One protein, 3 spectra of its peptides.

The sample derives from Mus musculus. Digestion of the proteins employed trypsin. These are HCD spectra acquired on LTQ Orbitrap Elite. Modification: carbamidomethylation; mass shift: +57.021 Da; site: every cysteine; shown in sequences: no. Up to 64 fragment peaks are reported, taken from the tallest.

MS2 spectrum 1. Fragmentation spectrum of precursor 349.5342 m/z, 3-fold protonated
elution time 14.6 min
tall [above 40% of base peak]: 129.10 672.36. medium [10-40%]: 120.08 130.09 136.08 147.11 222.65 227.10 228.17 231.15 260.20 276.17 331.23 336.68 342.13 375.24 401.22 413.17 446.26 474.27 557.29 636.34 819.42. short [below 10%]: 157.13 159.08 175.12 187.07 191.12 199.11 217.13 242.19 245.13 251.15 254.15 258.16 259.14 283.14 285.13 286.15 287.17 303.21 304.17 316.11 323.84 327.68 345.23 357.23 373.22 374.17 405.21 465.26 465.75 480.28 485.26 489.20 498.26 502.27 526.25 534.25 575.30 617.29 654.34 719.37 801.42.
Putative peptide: VKFPEDALK, probability 99%
Peak annotations: 147.11 is y1, 260.20 is y2, 331.23 is y3, 446.26 is y4, 575.30 is y5, 672.36 is y6, 336.68 is y6^2, 819.42 is y7, 474.27 is y8^2, 228.17 is b2, 375.24 is b3, 129.10 is y1-H2O, 130.09 is y1-NH3, 242.19 is y2-H2O, 557.29 is y5-H2O, 654.34 is y6-H2O, 327.68 is y6-H2O^2, 801.42 is y7-H2O, 465.26 is y8-H2O^2, 465.75 is y8-NH3^2, 357.23 is b3-H2O, 159.08 is int. DA-CO, 187.07 is int. DA, 199.11 is int. PE-CO, 217.13 is int. FP-CO, 227.10 is int. PE, 245.13 is int. FP, 276.17 is int. KF, 316.11 is int. EDA, 342.13 is int. PED, 373.22 is int. KFP, 374.17 is int. FPE, 413.17 is int. PEDA, 489.20 is int. FPED, 502.27 is int. KFPE, 526.25 is int. PEDAL, 120.08 is imm. F

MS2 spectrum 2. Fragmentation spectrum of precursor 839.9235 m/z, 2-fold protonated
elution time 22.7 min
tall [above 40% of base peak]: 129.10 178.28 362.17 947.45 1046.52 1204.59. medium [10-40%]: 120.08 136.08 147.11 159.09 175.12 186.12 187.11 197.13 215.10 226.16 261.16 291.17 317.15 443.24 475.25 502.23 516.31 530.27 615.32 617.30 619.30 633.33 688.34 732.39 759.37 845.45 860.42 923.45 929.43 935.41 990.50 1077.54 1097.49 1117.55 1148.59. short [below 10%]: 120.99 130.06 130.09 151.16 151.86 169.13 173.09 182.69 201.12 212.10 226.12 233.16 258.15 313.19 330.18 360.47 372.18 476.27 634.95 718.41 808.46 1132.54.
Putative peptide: DVFLSAVSTAASSPGNR, probability 99%
Peak annotations: 175.12 is y1, 443.24 is y4, 530.27 is y5, 617.30 is y6, 688.34 is y7, 759.37 is y8, 860.42 is y9, 947.45 is y10, 1046.52 is y11, 1117.55 is y12, 1204.59 is y13, 215.10 is b2, 362.17 is b3, 475.25 is b4, 633.33 is b6, 732.39 is b7, 929.43 is y10-H2O, 615.32 is b6-H2O, 187.11 is a2, 173.09 is int. TA, 201.12 is int. LS, 233.16 is int. FL-CO, 258.15 is int. SAV, 261.16 is int. FL, 120.08 is imm. F

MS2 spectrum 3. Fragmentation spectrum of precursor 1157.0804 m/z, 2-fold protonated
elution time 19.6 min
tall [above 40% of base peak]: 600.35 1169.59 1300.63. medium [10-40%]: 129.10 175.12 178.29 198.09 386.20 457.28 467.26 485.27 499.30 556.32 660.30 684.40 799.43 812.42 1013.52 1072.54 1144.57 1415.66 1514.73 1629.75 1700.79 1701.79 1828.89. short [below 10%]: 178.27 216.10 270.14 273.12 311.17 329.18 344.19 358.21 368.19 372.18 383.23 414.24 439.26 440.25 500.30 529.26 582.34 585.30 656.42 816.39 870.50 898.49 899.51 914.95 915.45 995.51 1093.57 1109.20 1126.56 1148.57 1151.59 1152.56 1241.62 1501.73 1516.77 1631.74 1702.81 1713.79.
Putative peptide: GSALGVKADVDMPPYPDTPVQR, probability 99%
Peak annotations: 175.12 is y1, 499.30 is y4, 600.35 is y5, 812.42 is y7, 1072.54 is y9, 1169.59 is y10, 1300.63 is y11, 1415.66 is y12, 1514.73 is y13, 1629.75 is y14, 1700.79 is y15, 1828.89 is y16, 914.95 is y16^2, 216.10 is b3, 329.18 is b4, 386.20 is b5, 485.27 is b6, 684.40 is b8, 799.43 is b9, 898.49 is b10, 1013.52 is b11, 1144.57 is b12, 1241.62 is b13, 1501.73 is b15, 1713.79 is b17, 582.34 is y5-H2O, 1151.59 is y10-H2O, 1152.56 is y10-NH3, 198.09 is b3-H2O, 311.17 is b4-H2O, 368.19 is b5-H2O, 467.26 is b6-H2O, 995.51 is b11-H2O, 1126.56 is b12-H2O, 358.21 is a5, 457.28 is a6, 870.50 is a10, 1148.57 is parent-NH3^2, 414.24 is int. VKAD, 915.45 is y16^2 M+1, 1701.79 is y15 M+1

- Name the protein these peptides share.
  Tudor domain-containing protein 7 (Tdrd7, Q8K1H1).

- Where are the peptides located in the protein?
  GSALGVKADVDMPPYPDTPVQR (147-168), VKFPEDALK (359-367), DVFLSAVSTAASSPGNR (835-851).

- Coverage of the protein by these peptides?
  Sequence coverage is 4% (48 of 1086 residues).